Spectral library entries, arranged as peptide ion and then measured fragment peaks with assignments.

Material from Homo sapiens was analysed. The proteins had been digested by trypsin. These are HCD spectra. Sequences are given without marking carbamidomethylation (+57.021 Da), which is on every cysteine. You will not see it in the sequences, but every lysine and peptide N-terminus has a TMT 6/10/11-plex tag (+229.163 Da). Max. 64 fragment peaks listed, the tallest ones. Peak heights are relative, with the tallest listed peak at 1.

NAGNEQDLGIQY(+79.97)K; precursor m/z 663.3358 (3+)
(101.071,0.016) "imm. Q"
(102.055,0.011) "imm. E"
(111.044,0.106)
(136.062,1.000)
(143.118,0.033)
(152.057,0.074)
(171.113,0.011)
(212.186,0.013)
(226.082,0.010)
(227.066,0.010)
(230.170,0.052) "cleaved tag"
(244.093,0.022)
(246.099,0.043)
(264.109,0.014)
(289.022,0.011)
(307.033,0.060)
(312.049,0.047)
(327.074,0.014)
(330.060,0.137)
(344.075,0.011)
(344.213,0.036) "b1"
(348.071,0.016)
(358.182,0.017)
(365.181,0.039)
(365.672,0.092) "y3-NH3++"
(374.186,0.026) "y3++"
(376.276,0.070) "y1"
(387.255,0.010) "a2"
(413.209,0.011)
(415.250,0.041) "b2"
(430.727,0.011) "y4++"
(435.080,0.033)
(472.272,0.042) "b3"
(479.725,0.012)
(524.058,0.030)
(539.339,0.013)
(552.125,0.019)
(570.135,0.016)
(586.315,0.062) "b4"
(619.306,0.093) "y2"
(650.101,0.028)
(687.363,0.014) "a5"
(715.358,0.057) "b5"
(729.354,0.029) "y3-H2O"
(730.337,0.109) "y3-NH3"
(747.363,0.010) "y3"
(843.417,0.019) "b6"
(860.447,0.017) "y4"
(917.470,0.048) "y5"
(941.419,0.017) "b7-NH3"
(958.443,0.117) "b7"
(1071.527,0.012) "b8"
(1128.549,0.033) "b9"
Posterior probability: 99%

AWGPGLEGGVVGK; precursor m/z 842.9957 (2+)
(101.072,0.033)
(110.072,0.064)
(120.081,0.051)
(136.076,0.087)
(138.055,0.033)
(155.082,0.045) "int GP"
(159.092,0.034) "imm. W"
(173.150,0.045)
(175.119,0.043)
(175.157,0.048)
(186.153,0.033)
(188.160,0.078)
(212.103,0.032) "int GPG"
(229.167,0.034)
(230.170,1.000) "cleaved tag"
(248.181,0.326)
(268.166,0.020) "int PGL"
(273.213,0.264) "a1"
(297.192,0.033)
(301.208,0.634) "b1"
(358.229,0.031)
(376.276,0.197) "y1"
(397.208,0.032) "int PGLE"
(433.298,0.360) "y2"
(438.267,0.029)
(457.298,0.019)
(459.292,0.150) "a2"
(487.287,0.327) "b2"
(516.314,0.032) "a3"
(532.366,0.258) "y3"
(544.309,0.308) "b3"
(571.343,0.029) "y10++"
(610.320,0.030)
(631.435,0.053) "y4"
(639.346,0.020)
(667.341,0.026)
(688.456,0.084) "y5"
(698.383,0.094) "b5"
(745.477,0.301) "y6"
(749.441,0.021)
(783.472,0.082) "a6"
(811.467,0.082) "b6"
(833.988,0.056) "precursor-H2O++"
(846.451,0.023)
(856.511,0.024) "y7-H2O"
(874.520,0.177) "y7"
(912.516,0.027) "a7"
(940.510,0.117) "b7"
(987.604,0.043) "y8"
(997.535,0.029) "b8"
(1044.626,0.055) "y9"
(1054.553,0.089) "b9"
(1125.626,0.048) "a10"
(1141.679,0.187) "y10"
(1153.622,0.088) "b10"
(1198.701,0.221) "y11"
(1252.690,0.056) "b11"
(1327.729,0.024)
(1384.781,0.095) "y12"
(1455.817,0.041)
(1510.841,0.021)
(1526.851,0.062)
(1527.855,0.200)
(1530.864,0.103)
Posterior probability: 99%

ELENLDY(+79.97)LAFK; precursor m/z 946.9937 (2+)
(110.072,0.055)
(112.051,0.074)
(120.081,0.217) "imm. F"
(136.062,0.118)
(136.076,0.087) "imm. Y"
(152.057,0.188)
(155.081,0.068)
(158.092,0.073)
(173.150,0.063)
(175.119,0.186)
(176.160,0.056)
(188.159,0.055)
(195.077,0.065)
(212.103,0.079)
(216.042,0.083) "imm. Y(ph)"
(227.103,0.061)
(230.170,0.847) "cleaved tag"
(248.181,0.180)
(254.150,0.078)
(313.243,0.084)
(330.060,0.053)
(331.217,0.229) "a1"
(341.146,0.059)
(359.212,0.509) "b1"
(376.276,0.513) "y1"
(424.182,0.110)
(444.302,0.082) "a2"
(472.296,0.188) "b2"
(505.315,0.066)
(510.228,0.054)
(523.344,0.337) "y2"
(573.345,0.082) "a3"
(594.380,0.284) "y3"
(601.339,0.295) "b3"
(618.367,0.072)
(687.387,0.062) "a4"
(707.464,0.116) "y4"
(715.042,0.056)
(715.382,0.264) "b4"
(717.447,0.056)
(800.469,0.054) "a5"
(828.465,0.122) "b5"
(870.527,0.130)
(880.413,0.058)
(898.005,0.289) "precursor-H3PO4++"
(907.011,1.000)
(937.988,0.194) "precursor-H2O++"
(938.477,0.109) "precursor-NH3++"
(943.493,0.428) "b6"
(950.495,0.117) "y5"
(1007.282,0.054)
(1065.525,0.085) "y6"
(1075.507,0.060)
(1186.517,0.114) "b7"
(1212.681,0.064)
(1271.616,0.053) "a8"
(1290.679,0.054)
(1292.644,0.068) "y8"
(1299.602,0.119) "b8"
(1359.717,0.083)
(1370.635,0.114) "b9"
(1371.180,0.055)
(1517.712,0.060) "b10"
(1947.300,0.059)
Posterior probability: 99%

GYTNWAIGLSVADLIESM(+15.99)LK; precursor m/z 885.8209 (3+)
(101.072,0.117)
(102.055,0.108) "imm. E"
(110.072,0.177)
(120.081,0.521)
(136.076,0.187) "imm. Y"
(143.118,0.110) "int IG-CO"
(157.134,0.042)
(159.092,0.577) "imm. W"
(159.113,0.050) "int SV-CO"
(171.113,0.134) "int IG"
(175.119,0.107)
(183.149,0.062)
(187.108,0.145) "int SV"
(201.124,0.050) "int LS"
(220.275,0.096)
(229.119,0.064) "int DL"
(230.170,0.479) "cleaved tag"
(240.098,0.041)
(240.134,0.061) "int GLS-H2O"
(242.150,0.102) "int AIG"
(248.181,0.321)
(258.145,0.057) "int GLS"
(286.140,0.063) "int VAD"
(339.203,0.060)
(376.265,0.049)
(376.276,0.821) "y1"
(399.188,0.051)
(417.211,0.050)
(417.703,0.055)
(426.216,0.281)
(461.735,0.422)
(473.330,0.047)
(489.360,0.403) "y2"
(518.277,0.113)
(532.791,0.060)
(543.277,0.051)
(546.789,0.216)
(551.303,0.041) "b3"
(572.397,0.126) "y3-CH4SO"
(636.395,0.057) "y3"
(648.392,0.063)
(659.430,0.418) "y4-CH4SO"
(665.346,0.588) "b4"
(723.429,0.239) "y4"
(785.480,0.043)
(788.473,0.335) "y5-CH4SO"
(793.404,0.114)
(823.430,0.150) "a5"
(851.425,0.443) "b5"
(852.469,0.284) "y5"
(866.465,0.047)
(901.556,0.206) "y6-CH4SO"
(922.462,1.000) "b6"
(966.556,0.056)
(1014.639,0.141) "y7-CH4SO"
(1035.547,0.324) "b7"
(1092.569,0.419) "b8"
(1129.665,0.122) "y8-CH4SO"
(1200.701,0.131) "y9-CH4SO"
(1205.652,0.105) "b9"
(1274.675,0.057) "b10-H2O"
(1299.770,0.054) "y10-CH4SO"
(1577.809,0.043) "b13"
(2153.477,0.043)
Posterior probability: 99%

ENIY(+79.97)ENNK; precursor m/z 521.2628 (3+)
(102.055,0.033) "imm. E"
(136.062,0.022)
(142.086,0.041)
(147.102,0.017)
(149.045,0.087)
(151.042,0.019)
(152.057,0.045)
(167.056,0.479)
(168.055,0.076)
(169.052,0.149)
(216.042,0.448) "imm. Y(ph)"
(221.085,0.024)
(223.064,0.311)
(223.081,0.034)
(225.043,0.183)
(225.060,0.021)
(226.042,0.028)
(227.022,0.022)
(227.040,0.087)
(230.170,0.156) "cleaved tag"
(234.053,0.016)
(239.095,0.179)
(240.094,0.058)
(241.092,0.174)
(242.091,0.019)
(243.088,0.021)
(281.051,0.067)
(283.047,0.042)
(292.155,0.015)
(299.062,1.000)
(301.058,0.688)
(313.244,0.027)
(328.963,0.018)
(344.977,0.120)
(346.973,0.207)
(349.669,0.033)
(357.067,0.021)
(359.028,0.089)
(359.213,0.047) "b1"
(361.025,0.142)
(361.118,0.018)
(373.079,0.016)
(376.276,0.096) "y1"
(415.037,0.050)
(417.034,0.111)
(425.249,0.046)
(433.176,0.043)
(445.261,0.024) "a2"
(449.208,0.016)
(473.256,0.240) "b2"
(473.292,0.023) "y2-NH3"
(489.202,0.018)
(490.319,0.083) "y2"
(507.213,0.060)
(558.345,0.153) "a3"
(586.340,0.255) "b3"
(587.336,0.033) "y3-NH3"
(604.362,0.044) "y3"
(698.329,0.031)
(715.394,0.015) "y4-H2O"
(716.377,0.038) "y4-NH3"
(733.404,0.026) "y4"
(829.370,0.052) "b4"
(958.413,0.019) "b5"
Posterior probability: 99%